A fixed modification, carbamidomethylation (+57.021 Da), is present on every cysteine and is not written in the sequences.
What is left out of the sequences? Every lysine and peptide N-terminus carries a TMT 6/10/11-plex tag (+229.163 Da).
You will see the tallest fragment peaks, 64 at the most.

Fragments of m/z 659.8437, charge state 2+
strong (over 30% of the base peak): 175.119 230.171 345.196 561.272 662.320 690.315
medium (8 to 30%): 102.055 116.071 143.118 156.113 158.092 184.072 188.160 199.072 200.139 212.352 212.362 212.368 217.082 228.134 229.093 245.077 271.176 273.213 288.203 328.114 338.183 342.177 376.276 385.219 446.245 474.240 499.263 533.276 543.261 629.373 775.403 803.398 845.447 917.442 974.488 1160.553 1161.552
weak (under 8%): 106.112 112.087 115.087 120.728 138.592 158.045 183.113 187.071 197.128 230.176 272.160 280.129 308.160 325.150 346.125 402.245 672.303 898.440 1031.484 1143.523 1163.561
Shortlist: {"DESEINNIR": 0.99}
Modified residues: only the fixed ones; Molecular formula: C51[13C]4H92N15[15N]O21; Theoretical neutral mass: 1317.6727 Da; Precursor error: +0.1 ppm; Explained intensity: 71%; Taxon: Drosophila melanogaster
Annotation: 102.055 imm(E); 112.087 imm(R-NH3); 158.092 y1-NH3; 175.119 y1; 199.072 ES-H2O internal; 200.139 IN-CO internal; 217.082 ES internal; 228.134 IN internal; 229.093 NN internal; 230.171 cleaved tag; 271.176 y2-NH3; 288.203 y2; 328.114 ESE-H2O internal; 342.177 INN internal; 345.196 b1; 346.125 ESE internal; 385.219 y3-NH3; 402.245 y3; 446.245 a2; 474.240 b2; 499.263 y4-NH3; 533.276 a3; 543.261 b3-H2O; 561.272 b3; 629.373 y5; 662.320 a4; 672.303 b4-H2O; 690.315 b4; 775.403 a5; 803.398 b5; 845.447 y7; 917.442 b6; 974.488 y8; 1031.484 b7

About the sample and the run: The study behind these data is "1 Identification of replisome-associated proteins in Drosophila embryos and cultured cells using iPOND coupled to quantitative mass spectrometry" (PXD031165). The sample comes from Drosophila melanogaster. Sample details: material: whole embryos; time: 3-5 h after egg laying (post-MZT); extract: iPOND streptavidin pull-down of EdU-labelled nascent chromatin; multiplexed conditions: EdU pulse and thymidine chase replicates. The digesting enzyme was trypsin. These are HCD spectra.